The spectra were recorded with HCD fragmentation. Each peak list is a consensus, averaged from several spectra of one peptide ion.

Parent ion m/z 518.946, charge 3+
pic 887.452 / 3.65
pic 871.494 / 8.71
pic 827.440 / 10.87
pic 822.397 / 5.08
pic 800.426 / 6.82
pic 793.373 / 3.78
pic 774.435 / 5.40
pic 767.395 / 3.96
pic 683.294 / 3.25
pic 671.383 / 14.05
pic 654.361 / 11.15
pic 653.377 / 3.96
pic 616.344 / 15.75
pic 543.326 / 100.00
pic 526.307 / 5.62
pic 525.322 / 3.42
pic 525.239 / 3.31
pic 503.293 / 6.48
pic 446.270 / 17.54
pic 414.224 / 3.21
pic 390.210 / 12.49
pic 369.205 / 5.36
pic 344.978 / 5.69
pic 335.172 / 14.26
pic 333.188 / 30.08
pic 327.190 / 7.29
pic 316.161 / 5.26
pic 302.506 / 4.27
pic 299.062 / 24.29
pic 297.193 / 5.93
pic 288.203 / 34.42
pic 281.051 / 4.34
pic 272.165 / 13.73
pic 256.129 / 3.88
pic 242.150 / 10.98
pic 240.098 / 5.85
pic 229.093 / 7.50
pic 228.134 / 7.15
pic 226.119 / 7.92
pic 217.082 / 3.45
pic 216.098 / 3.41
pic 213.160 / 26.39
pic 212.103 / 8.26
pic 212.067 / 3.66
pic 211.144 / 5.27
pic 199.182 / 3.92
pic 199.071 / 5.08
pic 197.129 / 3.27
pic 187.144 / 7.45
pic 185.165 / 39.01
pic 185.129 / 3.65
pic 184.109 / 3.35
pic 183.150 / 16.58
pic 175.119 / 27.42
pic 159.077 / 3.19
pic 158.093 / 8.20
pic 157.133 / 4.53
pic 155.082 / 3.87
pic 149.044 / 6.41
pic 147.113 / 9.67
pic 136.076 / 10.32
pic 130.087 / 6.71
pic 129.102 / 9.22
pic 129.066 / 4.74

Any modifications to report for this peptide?
No, nothing to report.

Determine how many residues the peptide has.
14 residues in total.

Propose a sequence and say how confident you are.
VLLNNNSEQPIGTR (confident)

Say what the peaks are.
ion	m/z
y5	543.33
a2	185.17
y3	333.19
y1	175.12
b2	213.16
y4	446.27
int PI-CO	183.15
y6	671.38
y5^2	272.17
y6-NH3	654.36
y1-NH3	158.09
int QP	226.12
int NN	229.09
y6-H2O^2	327.19
int LN	228.13
y7	800.43
int PI	211.14
y3-NH3	316.16
int SE-H2O	199.07
y6-H2O	653.38
y8	887.45
int SE	217.08
int GT	159.08

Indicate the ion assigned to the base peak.
For m/z 543.326, the assignment is y5: the last 5 residues (PIGTR), charge 1+.